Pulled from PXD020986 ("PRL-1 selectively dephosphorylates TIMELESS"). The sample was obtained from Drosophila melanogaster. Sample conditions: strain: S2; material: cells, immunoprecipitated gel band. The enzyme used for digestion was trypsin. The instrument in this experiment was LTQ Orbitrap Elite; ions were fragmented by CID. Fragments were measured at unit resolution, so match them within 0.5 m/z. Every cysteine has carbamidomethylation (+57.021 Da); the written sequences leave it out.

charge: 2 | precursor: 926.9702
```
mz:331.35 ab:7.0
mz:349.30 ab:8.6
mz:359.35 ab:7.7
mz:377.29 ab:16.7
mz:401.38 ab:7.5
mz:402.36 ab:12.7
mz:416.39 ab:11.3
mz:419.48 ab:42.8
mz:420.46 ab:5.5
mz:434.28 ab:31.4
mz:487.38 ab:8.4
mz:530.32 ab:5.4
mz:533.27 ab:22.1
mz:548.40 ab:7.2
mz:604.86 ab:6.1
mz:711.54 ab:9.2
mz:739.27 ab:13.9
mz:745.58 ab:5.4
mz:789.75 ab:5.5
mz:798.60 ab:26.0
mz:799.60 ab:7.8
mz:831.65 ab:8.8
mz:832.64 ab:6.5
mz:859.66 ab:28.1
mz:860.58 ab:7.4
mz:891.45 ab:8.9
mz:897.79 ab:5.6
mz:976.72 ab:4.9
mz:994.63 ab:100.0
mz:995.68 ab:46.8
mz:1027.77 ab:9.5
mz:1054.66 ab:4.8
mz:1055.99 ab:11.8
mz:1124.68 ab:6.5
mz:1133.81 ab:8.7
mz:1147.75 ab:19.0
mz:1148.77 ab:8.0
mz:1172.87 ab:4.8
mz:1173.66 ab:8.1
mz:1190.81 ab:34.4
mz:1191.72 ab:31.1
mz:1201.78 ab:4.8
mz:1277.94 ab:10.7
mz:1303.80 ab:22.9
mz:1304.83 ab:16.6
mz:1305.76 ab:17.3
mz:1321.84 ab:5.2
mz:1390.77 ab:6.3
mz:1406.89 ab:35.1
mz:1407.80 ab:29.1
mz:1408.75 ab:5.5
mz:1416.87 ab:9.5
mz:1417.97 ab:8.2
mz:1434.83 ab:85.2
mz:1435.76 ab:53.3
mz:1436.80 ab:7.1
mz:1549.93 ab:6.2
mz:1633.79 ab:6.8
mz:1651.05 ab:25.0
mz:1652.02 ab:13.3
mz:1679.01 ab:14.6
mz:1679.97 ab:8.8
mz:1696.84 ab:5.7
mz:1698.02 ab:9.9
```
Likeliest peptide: [+27.9949]-SGGFGVIGRPVSYEPFR (fair); alternatively S[+27.9949]GGFGVIGRPVSYEPFR (speculative)
Protein's organism: Drosophila melanogaster
Annotation, taking the likeliest candidate:
```
mz:331.35 ab:7.0 [n/a]
mz:349.30 ab:8.6 [a4]
mz:359.35 ab:7.7 [b4-H2O]
mz:377.29 ab:16.7 [b4]
mz:401.38 ab:7.5 [y3-H2O]
mz:402.36 ab:12.7 [y3-NH3]
mz:416.39 ab:11.3 [b5-H2O]
mz:419.48 ab:42.8 [y3]
mz:420.46 ab:5.5 [y3 M+1]
mz:434.28 ab:31.4 [b5]
mz:487.38 ab:8.4 [n/a]
mz:530.32 ab:5.4 [y4-H2O]
mz:533.27 ab:22.1 [b6]
mz:548.40 ab:7.2 [y4]
mz:604.86 ab:6.1 [n/a]
mz:711.54 ab:9.2 [y5]
mz:739.27 ab:13.9 [y13 2+]
mz:745.58 ab:5.4 [n/a]
mz:789.75 ab:5.5 [n/a]
mz:798.60 ab:26.0 [y6]
mz:799.60 ab:7.8 [y6 M+1]
mz:831.65 ab:8.8 [n/a]
mz:832.64 ab:6.5 [n/a]
mz:859.66 ab:28.1 [b9]
mz:860.58 ab:7.4 [b9 M+1]
mz:891.45 ab:8.9 [n/a]
mz:897.79 ab:5.6 [y7]
mz:976.72 ab:4.9 [y8-H2O]
mz:994.63 ab:100.0 [y8]
mz:995.68 ab:46.8 [y8 M+1]
mz:1027.77 ab:9.5 [a11]
mz:1054.66 ab:4.8 [n/a]
mz:1055.99 ab:11.8 [n/a]
mz:1124.68 ab:6.5 [b12-H2O]
mz:1133.81 ab:8.7 [y9-NH3]
mz:1147.75 ab:19.0 [n/a]
mz:1148.77 ab:8.0 [n/a]
mz:1172.87 ab:4.8 [n/a]
mz:1173.66 ab:8.1 [n/a]
mz:1190.81 ab:34.4 [y10-NH3]
mz:1191.72 ab:31.1 [y10-NH3 M+1]
mz:1201.78 ab:4.8 [n/a]
mz:1277.94 ab:10.7 [n/a]
mz:1303.80 ab:22.9 [y11-NH3]
mz:1304.83 ab:16.6 [y11-NH3 M+1]
mz:1305.76 ab:17.3 [b13]
mz:1321.84 ab:5.2 [n/a]
mz:1390.77 ab:6.3 [n/a]
mz:1406.89 ab:35.1 [n/a]
mz:1407.80 ab:29.1 [n/a]
mz:1408.75 ab:5.5 [n/a]
mz:1416.87 ab:9.5 [b14-H2O]
mz:1417.97 ab:8.2 [b14-H2O M+1]
mz:1434.83 ab:85.2 [b14]
mz:1435.76 ab:53.3 [b14 M+1]
mz:1436.80 ab:7.1 [n/a]
mz:1549.93 ab:6.2 [n/a]
mz:1633.79 ab:6.8 [n/a]
mz:1651.05 ab:25.0 [a16]
mz:1652.02 ab:13.3 [n/a]
mz:1679.01 ab:14.6 [b16]
mz:1679.97 ab:8.8 [b16 M+1]
mz:1696.84 ab:5.7 [n/a]
mz:1698.02 ab:9.9 [n/a]
```